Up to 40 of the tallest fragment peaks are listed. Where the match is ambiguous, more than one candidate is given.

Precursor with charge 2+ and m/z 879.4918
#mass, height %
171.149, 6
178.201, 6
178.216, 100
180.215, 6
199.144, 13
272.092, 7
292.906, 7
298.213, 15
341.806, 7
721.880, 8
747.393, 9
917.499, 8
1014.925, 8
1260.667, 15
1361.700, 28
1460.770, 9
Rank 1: VVVVTGANTGIGK(+114.04)ETAK
Reliability: probable, 85%
Runners-up: other, unlikely, 15%
Mods: a diglycine remnant of ubiquitin on K13 | Elemental formula: C75H132N22O26 | Precursor error: +0.4 ppm | Cleavages seen: 6 of 16 | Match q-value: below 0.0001 | From protein: Retinol dehydrogenase 11 (RDH11, Q8TC12)
Explained peaks: {"747.393": "y6", "917.499": "y8", "1260.667": "y12", "1361.700": "y13", "1460.770": "y14", "199.144": "b2", "298.213": "b3", "721.880": "y14-H2O++", "171.149": "a2"}

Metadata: Material from Homo sapiens was analysed. The sample: strain: HEK293T; material: cells; genotype: mysterin RING finger and RZ finger mutant (H4014N/H4509A) overexpression; extract: K-ε-GG ubiquitin remnant peptide enrichment. Digestion: trypsin. Setup: Orbitrap Fusion Lumos, HCD.